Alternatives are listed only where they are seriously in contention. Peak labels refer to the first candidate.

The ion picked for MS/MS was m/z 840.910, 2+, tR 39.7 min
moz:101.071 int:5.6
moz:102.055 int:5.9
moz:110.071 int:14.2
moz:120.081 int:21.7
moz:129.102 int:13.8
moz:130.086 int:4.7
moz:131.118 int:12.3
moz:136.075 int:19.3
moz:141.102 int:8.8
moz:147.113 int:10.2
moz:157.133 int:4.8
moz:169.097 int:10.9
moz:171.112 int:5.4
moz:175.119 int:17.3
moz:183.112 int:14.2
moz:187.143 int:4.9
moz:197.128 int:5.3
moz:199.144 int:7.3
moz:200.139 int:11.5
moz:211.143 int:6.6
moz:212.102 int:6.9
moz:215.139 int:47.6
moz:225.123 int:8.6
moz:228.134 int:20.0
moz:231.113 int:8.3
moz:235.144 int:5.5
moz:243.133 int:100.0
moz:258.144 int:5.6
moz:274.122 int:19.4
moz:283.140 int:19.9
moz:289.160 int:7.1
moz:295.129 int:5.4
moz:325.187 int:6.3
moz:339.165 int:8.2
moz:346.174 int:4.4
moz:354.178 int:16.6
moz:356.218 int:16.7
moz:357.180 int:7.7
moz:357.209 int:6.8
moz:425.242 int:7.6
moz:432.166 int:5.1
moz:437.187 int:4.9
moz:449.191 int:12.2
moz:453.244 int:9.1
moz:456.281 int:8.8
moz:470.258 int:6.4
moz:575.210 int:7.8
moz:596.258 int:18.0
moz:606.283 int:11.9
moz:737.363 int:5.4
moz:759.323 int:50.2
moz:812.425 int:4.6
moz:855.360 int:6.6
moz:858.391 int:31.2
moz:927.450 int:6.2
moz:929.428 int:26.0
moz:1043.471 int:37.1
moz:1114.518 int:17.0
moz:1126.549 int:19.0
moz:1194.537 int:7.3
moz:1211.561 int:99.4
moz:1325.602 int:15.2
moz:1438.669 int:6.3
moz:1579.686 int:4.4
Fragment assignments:
102.055	Imm-E
120.081	Imm-F
136.075	Imm-Y
141.102	internal PA-CO
169.097	internal PA
171.112	internal AV
175.119	y1
200.139	internal LN-CO
212.102	internal NP
215.139	a2
225.123	b2-H2O
228.134	internal LN
243.133	b2
283.140	internal NPA
289.160	y2
325.187	internal LNP
354.178	internal PANA
356.218	b3
432.166	y3-NH3
449.191	y3
453.244	internal PANAV
470.258	b4
596.258	y4
606.283	y10(2+)
759.323	y5
858.391	y6
929.428	y7
1043.471	y8
1194.537	y10-NH3
1211.561	y10
1325.602	y11
Match: IELNPANAVYFC[+57.0215]NR
Posterior probability: 99%
Formula: C74H113N21O22S
Protein: Small glutamine-rich tetratricopeptide repeat-containing protein alpha (SGTA, O43765)
Species: Homo sapiens

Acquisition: This one is from Homo sapiens. MS/MS fragmentation: HCD.